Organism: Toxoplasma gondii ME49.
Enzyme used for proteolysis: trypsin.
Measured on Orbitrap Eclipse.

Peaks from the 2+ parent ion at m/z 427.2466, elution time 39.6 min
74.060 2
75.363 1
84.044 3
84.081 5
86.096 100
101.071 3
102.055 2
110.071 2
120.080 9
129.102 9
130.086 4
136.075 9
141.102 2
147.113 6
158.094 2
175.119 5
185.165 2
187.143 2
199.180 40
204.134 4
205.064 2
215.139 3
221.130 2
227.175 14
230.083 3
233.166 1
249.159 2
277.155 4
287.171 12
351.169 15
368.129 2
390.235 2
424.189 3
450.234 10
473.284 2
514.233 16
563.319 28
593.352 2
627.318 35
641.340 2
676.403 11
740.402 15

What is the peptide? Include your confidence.
ILLYM(ox)GK - confident

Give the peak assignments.
immonium K-NH3 84.081, immonium L/I 86.096, y1-H2O 129.102, y1-NH3 130.086, immonium Y 136.075, y1 147.113, a2 199.180, y2 204.134, int. M(ox)G 205.064, b2 227.175, int. LY-CO 249.159, int. LY 277.155, y3-CH4SO 287.171, y3 351.169, int. YM(ox)G 368.129, int. LYM(ox) 424.189, y4-CH4SO 450.234, y4 514.233, y5-CH4SO 563.319, y5 627.318, y6-CH4SO 676.403, y6 740.402

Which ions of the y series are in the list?
y1, y2, y3, y4, y5 and y6.

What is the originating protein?
Ubiquitin, putative (TGME49_248460, A0A125YL83), residues 52 to 58.

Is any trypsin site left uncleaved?
None were missed.